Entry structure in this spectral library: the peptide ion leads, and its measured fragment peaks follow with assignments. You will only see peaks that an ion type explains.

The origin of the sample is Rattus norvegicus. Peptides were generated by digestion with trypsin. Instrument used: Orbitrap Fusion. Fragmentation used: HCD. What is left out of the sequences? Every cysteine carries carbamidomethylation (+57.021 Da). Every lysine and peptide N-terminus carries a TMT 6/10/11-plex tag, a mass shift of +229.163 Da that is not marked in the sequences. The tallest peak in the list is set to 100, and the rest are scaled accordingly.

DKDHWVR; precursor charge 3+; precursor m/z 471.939
mz 158.092 intensity 8 = y1-NH3
mz 159.092 intensity 40 = imm(W)
mz 175.119 intensity 42 = y1
mz 230.170 intensity 21 = whole tag
mz 257.161 intensity 4 = y2-NH3
mz 258.160 intensity 6 = internal WV-CO
mz 274.187 intensity 6 = y2
mz 286.155 intensity 3 = internal WV
mz 296.151 intensity 7 = internal HW-CO
mz 324.146 intensity 11 = internal HW
mz 345.198 intensity 12 = b1
mz 351.732 intensity 3 = b2^2
mz 409.245 intensity 100 = b3^2
mz 443.240 intensity 4 = y3-NH3
mz 460.267 intensity 9 = y3
mz 468.769 intensity 3 = b4-H2O^2
mz 477.774 intensity 51 = b4^2
mz 535.309 intensity 8 = y6^2
mz 570.815 intensity 5 = b5^2
mz 580.299 intensity 6 = y4-NH3
mz 597.326 intensity 59 = y4
mz 712.352 intensity 3 = y5
mz 817.482 intensity 5 = b3
Probability correct: 0.99

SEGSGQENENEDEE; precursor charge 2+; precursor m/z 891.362
mz 148.060 intensity 22 = y1
mz 186.087 intensity 8 = internal GQ
mz 216.098 intensity 13 = internal EN-CO
mz 217.082 intensity 37 = internal ED-CO
mz 226.082 intensity 53 = internal EN-H2O
mz 227.066 intensity 28 = internal ED-H2O
mz 230.170 intensity 37 = whole tag
mz 244.093 intensity 36 = internal EN
mz 245.077 intensity 30 = internal ED
mz 259.092 intensity 52 = y2-H2O
mz 289.207 intensity 17 = a1
mz 317.202 intensity 34 = b1
mz 341.110 intensity 9 = internal NED-H2O
mz 355.125 intensity 15 = internal ENE-H2O
mz 359.120 intensity 11 = internal NED
mz 373.136 intensity 10 = internal ENE
mz 374.120 intensity 10 = y3-H2O
mz 418.250 intensity 21 = a2
mz 446.245 intensity 49 = b2
mz 503.267 intensity 52 = b3
mz 562.304 intensity 35 = a4
mz 572.290 intensity 17 = b4-H2O
mz 590.299 intensity 76 = b4
mz 619.325 intensity 12 = a5
mz 629.310 intensity 16 = b5-H2O
mz 647.321 intensity 52 = b5
mz 747.384 intensity 62 = a6
mz 757.370 intensity 13 = b6-H2O
mz 775.379 intensity 100 = b6
mz 876.427 intensity 37 = a7
mz 887.396 intensity 10 = b7-NH3
mz 904.422 intensity 83 = b7
mz 990.469 intensity 12 = a8
mz 1000.453 intensity 10 = b8-H2O
mz 1001.435 intensity 13 = b8-NH3
mz 1018.464 intensity 54 = b8
mz 1119.512 intensity 24 = a9
mz 1147.508 intensity 18 = b9
mz 1261.559 intensity 11 = b10
Probability correct: 0.99

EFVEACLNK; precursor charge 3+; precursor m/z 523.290
mz 120.081 intensity 4 = imm(F)
mz 133.043 intensity 14 = imm(C(cam))
mz 211.108 intensity 2 = internal VE-H2O
mz 229.118 intensity 2 = internal VE
mz 230.170 intensity 48 = whole tag
mz 232.075 intensity 3 = internal AC
mz 331.218 intensity 6 = a1
mz 359.213 intensity 28 = b1
mz 376.276 intensity 39 = y1
mz 472.309 intensity 2 = y2-H2O
mz 473.292 intensity 17 = y2-NH3
mz 478.287 intensity 12 = a2
mz 490.319 intensity 94 = y2
mz 506.281 intensity 69 = b2
mz 577.355 intensity 14 = a3
mz 586.377 intensity 4 = y3-NH3
mz 603.403 intensity 38 = y3
mz 605.350 intensity 63 = b3
mz 706.398 intensity 14 = a4
mz 734.393 intensity 100 = b4
mz 746.408 intensity 2 = y4-NH3
mz 763.434 intensity 10 = y4
mz 777.435 intensity 6 = a5
mz 787.419 intensity 3 = b5-H2O
mz 805.430 intensity 37 = b5
mz 834.471 intensity 3 = y5
mz 937.465 intensity 11 = a6
mz 947.449 intensity 2 = b6-H2O
mz 965.460 intensity 10 = b6
Probability correct: 0.99